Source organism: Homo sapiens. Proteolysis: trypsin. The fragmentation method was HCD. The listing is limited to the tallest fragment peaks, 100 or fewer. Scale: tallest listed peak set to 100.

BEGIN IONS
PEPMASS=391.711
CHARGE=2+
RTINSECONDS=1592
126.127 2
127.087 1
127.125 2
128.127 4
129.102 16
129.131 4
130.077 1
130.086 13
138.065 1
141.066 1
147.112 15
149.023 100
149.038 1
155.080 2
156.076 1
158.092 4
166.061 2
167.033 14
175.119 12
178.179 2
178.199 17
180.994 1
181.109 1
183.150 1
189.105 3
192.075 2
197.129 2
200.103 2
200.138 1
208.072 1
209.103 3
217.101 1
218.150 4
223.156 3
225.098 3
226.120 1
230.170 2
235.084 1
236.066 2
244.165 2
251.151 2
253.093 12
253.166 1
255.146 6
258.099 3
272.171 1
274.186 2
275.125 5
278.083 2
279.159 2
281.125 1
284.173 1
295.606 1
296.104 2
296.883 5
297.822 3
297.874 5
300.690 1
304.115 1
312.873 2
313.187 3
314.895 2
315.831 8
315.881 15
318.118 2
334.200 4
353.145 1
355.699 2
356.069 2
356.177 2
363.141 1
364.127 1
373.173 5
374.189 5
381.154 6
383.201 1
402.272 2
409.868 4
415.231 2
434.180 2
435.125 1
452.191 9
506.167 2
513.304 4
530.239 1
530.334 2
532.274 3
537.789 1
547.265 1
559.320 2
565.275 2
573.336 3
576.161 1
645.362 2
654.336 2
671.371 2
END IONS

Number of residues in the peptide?
Residues: 7.

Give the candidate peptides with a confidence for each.
* DHQALAK (firm)

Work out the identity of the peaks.
129.10 = y1-H2O, 130.09 = y1-NH3, 147.11 = y1, 218.15 = y2, 225.10 = a2, 235.08 = b2-H2O, 253.09 = b2, 313.19 = internal QAL, 334.20 = y6²⁺, 363.14 = b3-H2O, 364.13 = b3-NH3, 381.15 = b3, 383.20 = parent-NH3²⁺, 402.27 = y4, 434.18 = b4-H2O, 452.19 = b4, 513.30 = y5-NH3, 530.33 = y5, 547.27 = b5-H2O, 565.28 = b5